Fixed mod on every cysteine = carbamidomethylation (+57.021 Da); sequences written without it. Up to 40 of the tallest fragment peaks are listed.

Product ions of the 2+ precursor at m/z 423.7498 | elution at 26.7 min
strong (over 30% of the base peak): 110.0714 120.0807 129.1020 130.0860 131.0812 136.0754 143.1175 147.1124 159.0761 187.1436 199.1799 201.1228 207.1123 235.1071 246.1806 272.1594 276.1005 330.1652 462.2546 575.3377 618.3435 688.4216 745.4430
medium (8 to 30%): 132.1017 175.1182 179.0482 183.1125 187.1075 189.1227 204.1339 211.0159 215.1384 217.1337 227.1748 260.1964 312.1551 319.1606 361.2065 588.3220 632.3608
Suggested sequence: TGLITDVK (very high)
Modified residues: none
Formula: C37H67N9O13
Error: -0.9 ppm
Share of listed intensity explained: 57%
Cleavages seen: 7 of 7
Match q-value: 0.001
From protein: Neutral and basic amino acid transport protein rBAT-like (LOC116304662, A0A6P8ITS1)
Location: 343-350
Specificity: one end was not made by the enzyme
Order not shown by the fragments: none
Identified fragments: y(2) = 246.1806; y(1) = 147.1124; y(5) = 575.3377; y(1)-H2O = 129.1020; y(4) = 462.2546; b(2) = 159.0761; y(7) = 745.4430; int(IT-CO) = 187.1436; b(3) = 272.1594; a(2) = 131.0812; y(1)-NH3 = 130.0860; int(ITD) = 330.1652; int(LI-CO) = 199.1799; y(6) = 688.4216; int(IT) = 215.1384; int(ITD-H2O) = 312.1551; y(3) = 361.2065; int(LI) = 227.1748

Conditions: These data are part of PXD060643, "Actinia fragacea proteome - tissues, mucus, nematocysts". Sample species: Actinia fragacea. Experimental condition: extract: SDT buffer protein extract, trypsin digest. Protease: trypsin. Spectra were acquired on Q Exactive HF.